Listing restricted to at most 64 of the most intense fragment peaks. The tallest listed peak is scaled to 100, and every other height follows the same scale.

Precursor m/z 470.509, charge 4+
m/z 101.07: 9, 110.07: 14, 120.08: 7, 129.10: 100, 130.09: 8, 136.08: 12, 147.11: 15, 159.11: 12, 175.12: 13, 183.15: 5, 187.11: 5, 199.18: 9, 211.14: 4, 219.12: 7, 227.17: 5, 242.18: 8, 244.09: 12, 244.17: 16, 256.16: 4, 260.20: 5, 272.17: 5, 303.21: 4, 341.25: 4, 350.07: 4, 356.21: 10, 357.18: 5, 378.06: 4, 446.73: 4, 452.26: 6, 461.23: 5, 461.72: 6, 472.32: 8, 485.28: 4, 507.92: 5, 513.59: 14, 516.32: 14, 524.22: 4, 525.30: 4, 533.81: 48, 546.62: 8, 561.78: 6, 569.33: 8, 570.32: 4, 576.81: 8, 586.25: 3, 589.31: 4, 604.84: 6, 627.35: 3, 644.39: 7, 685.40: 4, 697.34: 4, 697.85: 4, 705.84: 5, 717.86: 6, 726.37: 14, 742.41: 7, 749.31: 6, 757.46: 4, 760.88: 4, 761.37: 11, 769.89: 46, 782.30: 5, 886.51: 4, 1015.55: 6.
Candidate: LKVSGNQHEELQNVRK (confidence 0.99)
Modified residues: none
Calculated mass: 1878.0072 Da
Cleavages seen: 13 of 15
Taxon: Mus musculus
Residues the ladder does not order: N6-Q7, N13-V14
Fragment annotation:
mz,ion
147.11,y1
303.21,y2
516.32,y4
644.39,y5
757.46,y6
886.51,y7
1015.55,y8
576.81,y9^2+
697.85,y11^2+
726.37,y12^2+
769.89,y13^2+
513.59,y13^3+
546.62,y14^3+
589.31,y15^3+
242.18,b2
341.25,b3
561.78,b10^2+
129.10,y1-H2O
130.09,y1-NH3
627.35,y5-NH3
717.86,y12-NH3^2+
760.88,y13-H2O^2+
761.37,y13-NH3^2+
101.07,imm Q
110.07,imm H

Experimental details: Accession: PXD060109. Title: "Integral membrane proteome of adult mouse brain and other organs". Taxon: Mus musculus. Experimental condition: genotype: wild type; material: forebrain; extract: integral membrane fraction (carbonate-extracted); time: adult. Proteins were digested with trypsin.